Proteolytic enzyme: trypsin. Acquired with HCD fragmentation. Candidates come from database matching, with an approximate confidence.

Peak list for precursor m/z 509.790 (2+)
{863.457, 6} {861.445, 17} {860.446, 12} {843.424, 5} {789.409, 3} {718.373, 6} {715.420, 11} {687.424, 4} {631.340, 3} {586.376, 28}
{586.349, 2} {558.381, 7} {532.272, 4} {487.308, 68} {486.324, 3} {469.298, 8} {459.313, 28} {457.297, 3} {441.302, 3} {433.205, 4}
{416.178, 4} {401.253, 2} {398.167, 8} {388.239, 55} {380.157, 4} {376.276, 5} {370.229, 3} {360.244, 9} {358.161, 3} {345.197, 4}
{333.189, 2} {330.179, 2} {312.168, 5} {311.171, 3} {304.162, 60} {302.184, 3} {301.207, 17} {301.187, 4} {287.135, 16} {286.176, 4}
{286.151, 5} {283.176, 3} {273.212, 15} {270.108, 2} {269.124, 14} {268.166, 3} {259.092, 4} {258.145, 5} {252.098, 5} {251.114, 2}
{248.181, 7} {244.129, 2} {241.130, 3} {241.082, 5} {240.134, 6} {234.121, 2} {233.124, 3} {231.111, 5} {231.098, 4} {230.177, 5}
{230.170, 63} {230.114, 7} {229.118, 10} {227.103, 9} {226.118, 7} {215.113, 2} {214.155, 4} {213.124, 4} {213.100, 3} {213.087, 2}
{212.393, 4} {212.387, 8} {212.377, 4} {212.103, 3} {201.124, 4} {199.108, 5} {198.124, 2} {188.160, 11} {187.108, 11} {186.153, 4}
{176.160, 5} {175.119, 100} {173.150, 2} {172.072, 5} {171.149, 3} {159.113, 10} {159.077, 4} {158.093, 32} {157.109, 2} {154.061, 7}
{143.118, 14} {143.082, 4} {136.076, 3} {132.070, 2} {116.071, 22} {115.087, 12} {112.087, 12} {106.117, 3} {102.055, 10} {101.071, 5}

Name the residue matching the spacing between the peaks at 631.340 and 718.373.
A gap of 87.033 fits serine (S), residue mass 87.032.

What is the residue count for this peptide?
Its length is 7 residues.

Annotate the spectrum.
y1 +R (175.119); y2 +E (304.162); y3 +E (433.205); y4 +V (532.272); y5 +V (631.340); y6 +S (718.373); b1 +(tmt)-A (301.207); b2 +S (388.239); b3 +V (487.308); b4 +V (586.376); b5 +E (715.420); y1-H2O (157.109); y1-NH3 (158.093); y2-H2O (286.151); y2-NH3 (287.135); y3-NH3 (416.178); b2-H2O (370.229); b3-H2O (469.298); a1 (273.212); a2 (360.244); a3 (459.313); a4 (558.381); a5 (687.424); internal SV-CO (159.113); internal SV (187.108); internal VE-CO (201.124); internal VE (229.118); internal EE-CO (231.098); internal EE-H2O (241.082); internal EE (259.092); internal SVV-H2O (268.166); internal SVV (286.176); internal VEE (358.161); E immonium (102.055); R-NH3 immonium (112.087); cleaved tag (230.170)

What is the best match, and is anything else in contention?
(tmt)-ASVVEER (prob. 99%)

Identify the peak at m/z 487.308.
m/z 487.308: b3, the first 3 residues (ASV), charge 1+.

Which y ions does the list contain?
y1, y2, y3, y4, y5 and y6.

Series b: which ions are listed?
b1, b2, b3, b4 and b5.

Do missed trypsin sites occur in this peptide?
Zero missed sites.